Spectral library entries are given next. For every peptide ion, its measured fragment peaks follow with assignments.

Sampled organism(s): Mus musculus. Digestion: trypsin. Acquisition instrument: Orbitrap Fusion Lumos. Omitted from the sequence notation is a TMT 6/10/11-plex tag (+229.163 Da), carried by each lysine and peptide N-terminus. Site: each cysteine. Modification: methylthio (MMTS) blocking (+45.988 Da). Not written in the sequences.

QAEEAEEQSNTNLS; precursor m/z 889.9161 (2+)
BEGIN PEAKS
mass_to_charge 101.071; int 35; ion Imm-Q
mass_to_charge 102.055; int 85; ion Imm-E
mass_to_charge 171.076; int 29
mass_to_charge 175.118; int 31
mass_to_charge 176.159; int 21
mass_to_charge 178.325; int 179
mass_to_charge 181.060; int 31
mass_to_charge 188.102; int 29; ion int(QS-CO)
mass_to_charge 195.076; int 21
mass_to_charge 198.087; int 70; ion int(QS-H2O)
mass_to_charge 199.071; int 37
mass_to_charge 200.139; int 122; ion int(NL-CO)
mass_to_charge 201.086; int 49; ion int(AE)
mass_to_charge 202.082; int 79; ion int(SN)
mass_to_charge 216.097; int 256; ion int(QS)
mass_to_charge 219.133; int 34; ion y(2)+
mass_to_charge 228.134; int 67; ion int(NL)
mass_to_charge 230.170; int 203; ion intact tag
mass_to_charge 240.097; int 122; ion int(EQ-H2O)
mass_to_charge 241.081; int 77; ion int(EE-H2O)
mass_to_charge 247.196; int 22
mass_to_charge 249.052; int 44
mass_to_charge 258.108; int 55; ion int(EQ)
mass_to_charge 259.092; int 83; ion int(EE)
mass_to_charge 267.108; int 29
mass_to_charge 268.092; int 44
mass_to_charge 272.171; int 38
mass_to_charge 284.160; int 33
mass_to_charge 285.119; int 84; ion int(SNT-H2O)
mass_to_charge 298.139; int 22
mass_to_charge 303.130; int 61; ion int(SNT)
mass_to_charge 310.103; int 21
mass_to_charge 312.130; int 46
mass_to_charge 313.114; int 76
mass_to_charge 316.150; int 23; ion y(3)-NH3+
mass_to_charge 329.181; int 37; ion int(TNL)
mass_to_charge 330.129; int 34; ion int(AEE)
mass_to_charge 330.233; int 41; ion a(1)+
mass_to_charge 337.114; int 20
mass_to_charge 344.178; int 42
mass_to_charge 351.130; int 24
mass_to_charge 354.139; int 29
mass_to_charge 358.228; int 185; ion b(1)+
mass_to_charge 359.213; int 22
mass_to_charge 369.140; int 34
mass_to_charge 376.275; int 47
mass_to_charge 378.141; int 21
mass_to_charge 379.697; int 58
mass_to_charge 382.135; int 20
mass_to_charge 396.151; int 38
mass_to_charge 399.162; int 29
mass_to_charge 399.187; int 34
mass_to_charge 400.145; int 45
mass_to_charge 401.270; int 32; ion a(2)+
mass_to_charge 413.177; int 20
mass_to_charge 414.161; int 26
mass_to_charge 429.265; int 135; ion b(2)+
mass_to_charge 443.224; int 42; ion int(NTNL)
mass_to_charge 444.218; int 54
mass_to_charge 459.276; int 20
mass_to_charge 478.194; int 21
mass_to_charge 496.204; int 21
mass_to_charge 508.740; int 31
mass_to_charge 510.194; int 25
mass_to_charge 512.245; int 21
mass_to_charge 513.229; int 47
mass_to_charge 514.213; int 20
mass_to_charge 530.256; int 66; ion y(5)-H2O+
mass_to_charge 530.313; int 47; ion a(3)+
mass_to_charge 558.308; int 321; ion b(3)+
mass_to_charge 601.245; int 22
mass_to_charge 607.280; int 75
mass_to_charge 616.284; int 52
mass_to_charge 641.288; int 24
mass_to_charge 659.356; int 113; ion a(4)+
mass_to_charge 687.351; int 613; ion b(4)+
mass_to_charge 697.308; int 20
mass_to_charge 714.825; int 45
mass_to_charge 723.831; int 59
mass_to_charge 730.393; int 75; ion a(5)+
mass_to_charge 740.377; int 53; ion b(5)-H2O+
mass_to_charge 758.388; int 728; ion b(5)+
mass_to_charge 828.881; int 21
mass_to_charge 837.394; int 57
mass_to_charge 859.435; int 150; ion a(6)+
mass_to_charge 869.419; int 54; ion b(6)-H2O+
mass_to_charge 887.430; int 999; ion b(6)+
mass_to_charge 988.477; int 144; ion a(7)+
mass_to_charge 998.462; int 62; ion b(7)-H2O+
mass_to_charge 1015.487; int 29
mass_to_charge 1016.473; int 806; ion b(7)+
mass_to_charge 1033.499; int 118
mass_to_charge 1116.536; int 106; ion a(8)+
mass_to_charge 1126.518; int 46; ion b(8)-H2O+
mass_to_charge 1144.531; int 484; ion b(8)+
mass_to_charge 1203.573; int 26; ion a(9)+
mass_to_charge 1213.551; int 62; ion b(9)-H2O+
mass_to_charge 1231.562; int 134; ion b(9)+
mass_to_charge 1327.596; int 20; ion b(10)-H2O+
mass_to_charge 1345.606; int 101; ion b(10)+
END PEAKS
Confidence: confident, 99%

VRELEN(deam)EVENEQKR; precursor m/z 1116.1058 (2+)
BEGIN PEAKS
mass_to_charge 155.126; int 18
mass_to_charge 173.149; int 25
mass_to_charge 175.119; int 152; ion y(1)+
mass_to_charge 175.156; int 17
mass_to_charge 176.160; int 23
mass_to_charge 178.323; int 272
mass_to_charge 230.170; int 209; ion intact tag
mass_to_charge 248.181; int 18
mass_to_charge 301.243; int 56; ion a(1)+
mass_to_charge 329.238; int 65; ion b(1)+
mass_to_charge 443.318; int 80
mass_to_charge 468.313; int 20; ion b(2)-NH3+
mass_to_charge 485.340; int 83; ion b(2)+
mass_to_charge 515.351; int 21; ion y(2)-NH3+
mass_to_charge 532.377; int 49; ion y(2)+
mass_to_charge 569.362; int 31
mass_to_charge 586.387; int 18; ion a(3)+
mass_to_charge 597.356; int 43; ion b(3)-NH3+
mass_to_charge 614.382; int 51; ion b(3)+
mass_to_charge 630.841; int 42; ion y(8)++
mass_to_charge 643.408; int 52; ion y(3)-NH3+
mass_to_charge 660.435; int 117; ion y(3)+
mass_to_charge 699.472; int 36; ion a(4)+
mass_to_charge 710.441; int 32; ion b(4)-NH3+
mass_to_charge 727.469; int 24; ion b(4)+
mass_to_charge 745.477; int 24
mass_to_charge 772.452; int 18; ion y(4)-NH3+
mass_to_charge 789.479; int 22; ion y(4)+
mass_to_charge 798.910; int 19
mass_to_charge 799.156; int 70
mass_to_charge 799.404; int 41
mass_to_charge 811.488; int 31
mass_to_charge 828.514; int 83; ion a(5)+
mass_to_charge 839.483; int 54; ion b(5)-NH3+
mass_to_charge 856.509; int 267; ion b(5)+
mass_to_charge 858.496; int 32
mass_to_charge 873.534; int 41
mass_to_charge 874.521; int 244
mass_to_charge 886.495; int 34; ion y(5)-NH3+
mass_to_charge 899.552; int 77
mass_to_charge 903.521; int 121; ion y(5)+
mass_to_charge 911.500; int 18
mass_to_charge 912.506; int 18
mass_to_charge 929.517; int 23
mass_to_charge 930.520; int 29
mass_to_charge 952.489; int 24
mass_to_charge 953.522; int 17; ion b(6)-H2O+
mass_to_charge 954.510; int 125; ion b(6)-NH3+
mass_to_charge 971.536; int 885; ion b(6)+
mass_to_charge 1002.024; int 19
mass_to_charge 1015.547; int 33
mass_to_charge 1021.036; int 19
mass_to_charge 1029.038; int 47
mass_to_charge 1029.544; int 69
mass_to_charge 1032.563; int 18; ion y(6)+
mass_to_charge 1033.566; int 25
mass_to_charge 1037.541; int 50
mass_to_charge 1038.053; int 92
mass_to_charge 1038.554; int 272
mass_to_charge 1072.597; int 28
mass_to_charge 1077.076; int 19
mass_to_charge 1077.587; int 45
mass_to_charge 1078.077; int 108
mass_to_charge 1084.555; int 17
mass_to_charge 1085.592; int 26
mass_to_charge 1086.589; int 441
mass_to_charge 1087.562; int 39
mass_to_charge 1091.065; int 21
mass_to_charge 1093.602; int 24
mass_to_charge 1094.097; int 47
mass_to_charge 1095.596; int 102
mass_to_charge 1099.088; int 127
mass_to_charge 1099.581; int 200
mass_to_charge 1102.554; int 19
mass_to_charge 1104.568; int 45
mass_to_charge 1107.601; int 461; ion p-NH3++
mass_to_charge 1108.093; int 999; ion p-NH3++ iso1
mass_to_charge 1113.863; int 18
mass_to_charge 1119.534; int 86
mass_to_charge 1131.632; int 51; ion y(7)+
mass_to_charge 1182.631; int 17
mass_to_charge 1200.644; int 40
mass_to_charge 1226.635; int 28
mass_to_charge 1242.663; int 55; ion y(8)-H2O+
mass_to_charge 1243.656; int 101; ion y(8)-NH3+
mass_to_charge 1260.675; int 415; ion y(8)+
mass_to_charge 1261.677; int 468; ion y(8)+ iso1
mass_to_charge 1286.651; int 28
mass_to_charge 1287.658; int 28
mass_to_charge 1301.704; int 18
mass_to_charge 1313.682; int 16
mass_to_charge 1328.687; int 20; ion b(9)+
mass_to_charge 1329.694; int 57
mass_to_charge 1340.659; int 20
mass_to_charge 1357.689; int 23; ion y(9)-H2O+
mass_to_charge 1358.687; int 71; ion y(9)-NH3+
mass_to_charge 1375.701; int 103; ion y(9)+
mass_to_charge 1376.703; int 128; ion y(9)+ iso1
mass_to_charge 1544.784; int 17
mass_to_charge 1572.777; int 41
END PEAKS
Confidence: confident, 99%